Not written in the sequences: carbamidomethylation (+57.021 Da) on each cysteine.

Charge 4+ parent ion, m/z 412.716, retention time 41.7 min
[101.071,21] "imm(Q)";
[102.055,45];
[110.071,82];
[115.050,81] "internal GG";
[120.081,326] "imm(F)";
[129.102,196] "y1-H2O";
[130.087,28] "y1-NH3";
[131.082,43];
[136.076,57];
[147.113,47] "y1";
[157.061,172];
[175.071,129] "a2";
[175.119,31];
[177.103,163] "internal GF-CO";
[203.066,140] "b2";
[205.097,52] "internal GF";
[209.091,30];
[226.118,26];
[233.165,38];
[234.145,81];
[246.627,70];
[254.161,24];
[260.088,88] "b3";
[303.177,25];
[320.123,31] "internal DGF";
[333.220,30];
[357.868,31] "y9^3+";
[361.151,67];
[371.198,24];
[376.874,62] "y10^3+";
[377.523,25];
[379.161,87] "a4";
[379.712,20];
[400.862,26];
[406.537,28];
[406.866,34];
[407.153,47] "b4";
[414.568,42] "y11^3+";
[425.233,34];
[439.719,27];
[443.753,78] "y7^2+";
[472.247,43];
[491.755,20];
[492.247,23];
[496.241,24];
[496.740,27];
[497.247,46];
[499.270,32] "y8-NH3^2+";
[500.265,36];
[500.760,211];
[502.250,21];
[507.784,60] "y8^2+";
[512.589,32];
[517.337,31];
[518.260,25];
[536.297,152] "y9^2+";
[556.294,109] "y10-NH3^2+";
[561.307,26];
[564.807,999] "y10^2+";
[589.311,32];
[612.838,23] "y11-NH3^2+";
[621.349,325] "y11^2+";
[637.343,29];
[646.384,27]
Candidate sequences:
- SDGFIGGQCRGPLRK (confidence 99%)
Molecular formula: C69H114N24O21S | Explained intensity: 66% | Bond coverage: 8 of 14 | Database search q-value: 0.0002 | Precursor neutral mass: 1646.835 Da | Residues the ladder does not order: S1-D2, C9-R14

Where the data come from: Experimental condition: material: tempeh; extract: SDS lysate, S-Trap tryptic peptides. Enzymatic digestion was performed using trypsin. Mass spectrometer Orbitrap Exploris 480, fragmentation HCD.